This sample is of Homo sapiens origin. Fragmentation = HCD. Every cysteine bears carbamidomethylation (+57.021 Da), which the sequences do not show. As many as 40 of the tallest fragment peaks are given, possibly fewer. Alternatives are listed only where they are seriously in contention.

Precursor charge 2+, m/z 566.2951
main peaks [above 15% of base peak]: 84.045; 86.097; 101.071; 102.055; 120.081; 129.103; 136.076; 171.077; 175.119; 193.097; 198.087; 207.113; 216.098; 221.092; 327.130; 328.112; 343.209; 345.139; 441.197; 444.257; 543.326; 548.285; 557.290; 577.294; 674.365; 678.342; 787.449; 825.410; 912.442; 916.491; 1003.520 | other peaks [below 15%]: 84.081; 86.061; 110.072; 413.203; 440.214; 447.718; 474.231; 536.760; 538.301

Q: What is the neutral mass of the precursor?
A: 1130.576 Da, from (m/z − 1.00728) × 2.

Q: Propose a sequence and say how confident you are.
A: QSELMVTPAR
Confidence: high, 99%
Could also be: none

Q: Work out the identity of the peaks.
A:
| m/z | ion |
|---|---|
| 84.045 | imm(E-H2O) |
| 86.097 | imm(L/I) |
| 101.071 | a1 |
| 102.055 | imm(E) |
| 175.119 | y1 |
| 198.087 | b2-H2O |
| 216.098 | b2 |
| 327.130 | b3-H2O |
| 328.112 | b3-NH3 |
| 343.209 | y3 |
| 345.139 | b3 |
| 440.214 | b4-H2O |
| 441.197 | b4-NH3 |
| 444.257 | y4 |
| 543.326 | y5 |
| 557.290 | precursor-H2O²⁺ |
| 674.365 | y6 |
| 787.449 | y7 |
| 916.491 | y8 |
| 1003.520 | y9 |

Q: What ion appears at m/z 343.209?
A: It is y3 at m/z 343.209: the last 3 residues (PAR), charge 1+.

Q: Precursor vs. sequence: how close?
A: m/z (calc) = 566.2950; error = +0.2 ppm.

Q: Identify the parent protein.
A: Advanced glycosylation end product-specific receptor (AGER, Q15109), residues 189 to 198.